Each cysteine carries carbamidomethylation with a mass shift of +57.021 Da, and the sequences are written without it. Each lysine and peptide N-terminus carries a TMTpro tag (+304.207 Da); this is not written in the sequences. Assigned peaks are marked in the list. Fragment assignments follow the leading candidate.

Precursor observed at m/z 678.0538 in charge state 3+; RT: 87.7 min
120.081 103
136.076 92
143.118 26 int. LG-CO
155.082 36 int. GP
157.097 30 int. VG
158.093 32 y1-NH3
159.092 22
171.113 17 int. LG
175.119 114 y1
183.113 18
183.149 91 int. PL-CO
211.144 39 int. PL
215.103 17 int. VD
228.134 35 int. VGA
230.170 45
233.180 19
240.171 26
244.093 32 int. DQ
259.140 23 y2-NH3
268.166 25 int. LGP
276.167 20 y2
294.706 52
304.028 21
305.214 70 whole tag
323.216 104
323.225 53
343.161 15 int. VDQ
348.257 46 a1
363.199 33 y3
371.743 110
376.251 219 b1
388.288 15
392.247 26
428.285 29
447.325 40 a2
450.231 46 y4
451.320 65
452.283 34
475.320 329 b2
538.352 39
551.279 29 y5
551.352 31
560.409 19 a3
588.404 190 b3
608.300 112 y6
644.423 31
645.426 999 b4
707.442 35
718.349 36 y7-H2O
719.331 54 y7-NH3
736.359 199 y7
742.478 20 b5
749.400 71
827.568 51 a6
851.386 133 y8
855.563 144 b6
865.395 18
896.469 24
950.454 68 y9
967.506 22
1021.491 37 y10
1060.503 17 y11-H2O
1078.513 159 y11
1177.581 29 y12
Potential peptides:
#1 AVLGPLVGAVDQGTSSTR (confidence 0.90)
Mods: only the fixed ones
Monoisotopic mass: 2031.1285 Da
Error: +5.4 ppm
Explained intensity: 77%
Cleavages seen: 17 of 17
Precursor neutral mass: 2031.140 Da
Order taken from the database: none

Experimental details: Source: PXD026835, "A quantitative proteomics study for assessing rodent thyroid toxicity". The sample originates from Rattus norvegicus. Sample conditions: strain: Wistar (RjHan:WI), male; material: liver; fraction: 2. Peptides were generated by digestion with trypsin. Setup: Q Exactive HF, HCD.